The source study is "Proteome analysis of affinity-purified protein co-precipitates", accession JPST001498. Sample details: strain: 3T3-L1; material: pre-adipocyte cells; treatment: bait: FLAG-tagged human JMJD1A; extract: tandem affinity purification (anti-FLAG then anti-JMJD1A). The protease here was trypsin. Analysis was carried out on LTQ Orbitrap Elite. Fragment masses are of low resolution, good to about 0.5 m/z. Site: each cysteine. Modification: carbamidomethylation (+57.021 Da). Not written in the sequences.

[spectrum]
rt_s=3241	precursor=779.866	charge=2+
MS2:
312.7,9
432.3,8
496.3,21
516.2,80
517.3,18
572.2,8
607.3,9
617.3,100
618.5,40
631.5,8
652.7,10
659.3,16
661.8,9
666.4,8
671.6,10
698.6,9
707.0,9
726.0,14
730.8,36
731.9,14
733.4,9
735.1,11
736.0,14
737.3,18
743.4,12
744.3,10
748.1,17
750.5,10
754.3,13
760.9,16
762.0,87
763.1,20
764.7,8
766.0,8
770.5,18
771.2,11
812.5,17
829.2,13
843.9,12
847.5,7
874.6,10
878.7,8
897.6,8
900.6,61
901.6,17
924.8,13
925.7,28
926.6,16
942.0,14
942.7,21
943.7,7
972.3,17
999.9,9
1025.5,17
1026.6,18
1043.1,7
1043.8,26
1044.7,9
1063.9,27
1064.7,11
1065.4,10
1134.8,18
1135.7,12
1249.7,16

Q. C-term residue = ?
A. Arginine, symbol R.

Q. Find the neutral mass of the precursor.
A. 1557.717 Da [(m/z − 1.00728) × 2].

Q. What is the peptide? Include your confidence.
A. M(ox)YNAYGLITPEDR (confidence 0.99)

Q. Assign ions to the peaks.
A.
y_4 516.2
y_5 +T 617.3
y_6 +I 730.8
y_8 +GL 900.6
y_10 +AY 1134.8
b_4 496.3
b_5 +Y 659.3
b_8 +GLI 942.7
b_9 +T 1043.8
b_7-NH3 812.5
b_8-NH3 925.7
b_9-H2O 1025.5
b_9-NH3 1026.6
a_5 631.5
precursor-H2O++ 771.2
y_4 13C 517.3
y_5 13C 618.5
y_6 13C 731.9
y_8 13C 901.6
b_8-NH3 13C 926.6
b_8 13C 943.7
b_9 13C 1044.7
y_10 13C 1135.7